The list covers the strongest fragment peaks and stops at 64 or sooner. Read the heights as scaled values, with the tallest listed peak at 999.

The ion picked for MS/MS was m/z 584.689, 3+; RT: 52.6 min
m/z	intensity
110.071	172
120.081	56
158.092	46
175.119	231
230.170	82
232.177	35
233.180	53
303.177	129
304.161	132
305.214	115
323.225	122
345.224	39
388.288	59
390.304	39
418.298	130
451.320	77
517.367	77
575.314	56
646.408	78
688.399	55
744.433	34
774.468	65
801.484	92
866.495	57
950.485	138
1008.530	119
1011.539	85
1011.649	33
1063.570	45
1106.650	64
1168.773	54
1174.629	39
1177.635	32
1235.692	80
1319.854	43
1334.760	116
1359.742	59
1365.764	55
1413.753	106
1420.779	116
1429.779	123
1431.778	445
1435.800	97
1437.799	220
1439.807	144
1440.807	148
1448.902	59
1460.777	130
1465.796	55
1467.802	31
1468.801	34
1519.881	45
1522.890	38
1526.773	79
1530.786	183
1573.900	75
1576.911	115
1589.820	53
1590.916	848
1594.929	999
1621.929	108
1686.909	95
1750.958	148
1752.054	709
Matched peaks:
parent	1752.054
y1	175.119
y2	304.161
b1	418.298
y8	1334.760
whole tag	305.214
y7	1235.692
b3	646.408
b2	517.367
b4	774.468
y6	1106.650
b7	1448.902
y1-NH3	158.092
b6	1319.854
a1	390.304
Candidates:
#1 (+304.21)-LVEQLK(+304.21)EER	very likely
Modifications: a TMTpro tag on the N-terminus and a TMTpro tag on K6
Formula: C65[13C]14H136N16[15N]4O23
Calculated mass: 1751.0438 Da
Matched intensity: 24%
Measured neutral mass: 1751.045 Da
Order not shown by the fragments: L5-K6

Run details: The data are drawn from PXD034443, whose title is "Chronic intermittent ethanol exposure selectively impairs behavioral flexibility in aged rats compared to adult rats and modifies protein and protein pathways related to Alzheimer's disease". The sample was prepared from Rattus norvegicus. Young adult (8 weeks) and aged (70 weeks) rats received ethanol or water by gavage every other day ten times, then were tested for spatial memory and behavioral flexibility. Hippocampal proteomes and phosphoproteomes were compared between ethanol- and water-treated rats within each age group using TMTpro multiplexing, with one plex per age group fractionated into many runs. Recorded for this sample: material: hippocampus; time: aged (70 weeks old at start); tmt mix: ethanol gavage and water gavage rats; fraction: 17. The peptides result from digestion with trypsin. Recorded on Q Exactive HF.